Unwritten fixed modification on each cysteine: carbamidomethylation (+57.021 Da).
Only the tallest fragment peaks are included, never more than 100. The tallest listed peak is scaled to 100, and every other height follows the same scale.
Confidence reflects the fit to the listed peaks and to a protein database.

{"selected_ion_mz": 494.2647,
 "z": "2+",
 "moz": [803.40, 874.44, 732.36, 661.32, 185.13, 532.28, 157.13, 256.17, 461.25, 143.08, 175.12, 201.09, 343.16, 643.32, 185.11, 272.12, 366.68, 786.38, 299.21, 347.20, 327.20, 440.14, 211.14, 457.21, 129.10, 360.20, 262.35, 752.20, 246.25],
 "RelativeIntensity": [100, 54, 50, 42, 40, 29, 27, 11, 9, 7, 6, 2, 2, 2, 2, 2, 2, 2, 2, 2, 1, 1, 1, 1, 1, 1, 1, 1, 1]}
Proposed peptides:
- IAAAEANTAR (very strong)
Elemental formula: C40H70N14O15
Calculated monoisotopic mass: 986.5145 Da
Backbone bonds with an ion: 8 of 9
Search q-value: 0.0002
Source protein: non-specific serine/threonine protein kinase (LOC113503141, A0A7E5WKW3)
Position in protein: 668-677
Taxon: Trichoplusia ni
Neutral mass: 986.515 Da
Order taken from the database: T8-A9
Interpreted peaks: y1 = 175.12 | y3 = 347.20 | y4 = 461.25 | y5 = 532.28 | y6 = 661.32 | y7 = 732.36 | y7²⁺ = 366.68 | y8 = 803.40 | y9 = 874.44 | b2 = 185.13 | b3 = 256.17 | b4 = 327.20 | y6-H2O = 643.32 | y8-NH3 = 786.38 | a2 = 157.13 | a4 = 299.21 | AA internal = 143.08 | AE internal = 201.09 | AAE internal = 272.12 | AAAE internal = 343.16

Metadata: Species in the dataset: Spodoptera frugiperda and Trichoplusia ni. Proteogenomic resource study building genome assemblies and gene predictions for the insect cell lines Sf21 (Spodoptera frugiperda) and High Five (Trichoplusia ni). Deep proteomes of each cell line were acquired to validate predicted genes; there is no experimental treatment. Recorded for this sample: strain: High Five; material: cells; extract: tryptic peptides, high pH reversed-phase prefractionated; method: MaxQuant Andromeda peak list, HCD FTMS. Digest: trypsin. Charge deconvolution was applied to those fragments whose charge was readable.